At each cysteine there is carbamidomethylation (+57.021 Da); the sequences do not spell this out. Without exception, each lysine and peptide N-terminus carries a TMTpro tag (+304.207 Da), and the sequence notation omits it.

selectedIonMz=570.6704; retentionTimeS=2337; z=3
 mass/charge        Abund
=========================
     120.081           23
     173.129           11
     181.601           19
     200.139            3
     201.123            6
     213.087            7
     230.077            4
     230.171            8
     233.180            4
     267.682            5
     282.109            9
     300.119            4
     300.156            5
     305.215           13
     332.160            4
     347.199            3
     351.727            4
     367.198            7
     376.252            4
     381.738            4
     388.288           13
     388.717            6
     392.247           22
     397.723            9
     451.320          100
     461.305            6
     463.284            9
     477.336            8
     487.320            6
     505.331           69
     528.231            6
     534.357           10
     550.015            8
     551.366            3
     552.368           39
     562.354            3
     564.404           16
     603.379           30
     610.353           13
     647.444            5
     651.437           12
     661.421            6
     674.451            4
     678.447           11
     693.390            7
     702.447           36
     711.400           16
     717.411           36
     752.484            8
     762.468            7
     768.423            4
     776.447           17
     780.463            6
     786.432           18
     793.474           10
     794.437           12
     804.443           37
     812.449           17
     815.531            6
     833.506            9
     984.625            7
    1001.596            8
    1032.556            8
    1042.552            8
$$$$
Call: SLPDSLDNLK - near certain
Modified residues: only the fixed ones; Bond coverage: 8 of 9; Protein: Leucine-rich repeat protein SHOC-2 (Shoc2, O88520); Residues: 160-169; Species: Mus musculus; Order not fixed by the main ion series: P3-D4
Marked peaks: [(173.129, "int. SL-28"), (201.123, "int. SL"), (213.087, "int. PD"), (230.077, "int. DN"), (282.109, "int. PDS-18"), (300.119, "int. PDS"), (305.215, "intact tag"), (392.247, "b(1)"), (451.320, "y(1)"), (477.336, "a(2)"), (487.320, "b(2)-18"), (505.331, "b(2)"), (528.231, "int. PDSLD"), (564.404, "y(2)"), (661.421, "y(3)-17"), (678.447, "y(3)"), (717.411, "b(4)"), (776.447, "y(4)-17"), (786.432, "b(5)-18"), (793.474, "y(4)"), (804.443, "b(5)"), (1032.556, "b(7)")]

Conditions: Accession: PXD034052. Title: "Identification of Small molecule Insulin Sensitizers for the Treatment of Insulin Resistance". The sample is from Mus musculus. Conditions of this sample: multiplex: pooled TMTpro-16plex channels of mixed experimental conditions. The sample was digested using trypsin. Instrument and fragmentation method: Orbitrap Eclipse, HCD.